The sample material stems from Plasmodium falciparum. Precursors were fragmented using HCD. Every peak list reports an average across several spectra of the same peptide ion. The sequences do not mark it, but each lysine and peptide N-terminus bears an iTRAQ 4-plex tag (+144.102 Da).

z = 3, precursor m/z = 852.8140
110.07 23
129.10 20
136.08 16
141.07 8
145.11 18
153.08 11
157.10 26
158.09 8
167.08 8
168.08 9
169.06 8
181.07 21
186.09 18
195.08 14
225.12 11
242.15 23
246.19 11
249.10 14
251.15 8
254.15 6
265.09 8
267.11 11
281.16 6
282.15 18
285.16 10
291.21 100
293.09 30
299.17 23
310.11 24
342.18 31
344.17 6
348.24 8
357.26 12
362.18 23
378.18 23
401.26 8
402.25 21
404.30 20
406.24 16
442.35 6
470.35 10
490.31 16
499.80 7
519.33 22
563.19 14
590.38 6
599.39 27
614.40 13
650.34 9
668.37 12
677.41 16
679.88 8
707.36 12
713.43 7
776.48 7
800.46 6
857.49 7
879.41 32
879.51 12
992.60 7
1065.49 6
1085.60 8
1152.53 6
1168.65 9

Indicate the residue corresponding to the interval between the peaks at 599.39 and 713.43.
The two peaks differ by 114.04; this matches asparagine (N), residue mass 114.04.

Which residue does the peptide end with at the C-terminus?
K = lysine.

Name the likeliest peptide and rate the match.
VLLENSGLDIHQTLFNVIDK
Assignment confidence: secure, 99%

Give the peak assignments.
291.21: y1
406.24: y2
519.33: y3
879.51: y6
992.60: y7
679.88: y10²⁺
357.26: b2
470.35: b3
599.39: b4
713.43: b5
800.46: b6
857.49: b7
1085.60: b9
668.37: b11²⁺
442.35: a3
110.07: imm(H)
145.11: intact tag

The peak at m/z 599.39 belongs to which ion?
The annotation at m/z 599.39 is b4, which stands for the first 4 residues (VLLE), charge 1+.